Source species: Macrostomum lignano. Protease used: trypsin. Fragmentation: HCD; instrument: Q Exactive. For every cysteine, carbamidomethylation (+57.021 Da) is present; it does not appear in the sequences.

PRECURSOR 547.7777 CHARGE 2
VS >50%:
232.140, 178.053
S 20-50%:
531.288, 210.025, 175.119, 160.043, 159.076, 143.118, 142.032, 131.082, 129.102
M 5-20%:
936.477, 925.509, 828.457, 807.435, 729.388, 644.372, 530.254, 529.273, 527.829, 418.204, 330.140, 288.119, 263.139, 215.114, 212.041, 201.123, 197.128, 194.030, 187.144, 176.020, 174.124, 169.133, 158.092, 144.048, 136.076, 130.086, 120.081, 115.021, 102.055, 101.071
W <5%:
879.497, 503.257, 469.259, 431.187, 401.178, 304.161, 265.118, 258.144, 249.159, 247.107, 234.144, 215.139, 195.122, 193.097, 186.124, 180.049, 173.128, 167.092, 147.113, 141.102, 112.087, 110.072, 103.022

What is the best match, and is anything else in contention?
SAEYLLNER
Conf.: 99%
Other contenders: none found

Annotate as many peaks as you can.
  102.055 imm E
  112.087 imm R-NH3
  131.082 a2
  136.076 imm Y
  158.092 y1-NH3
  159.076 b2
  175.119 y1
  288.119 b3
  304.161 y2
  401.178 y3-NH3
  418.204 y3
  531.288 y4
  644.372 y5
  807.435 y6
  936.477 y7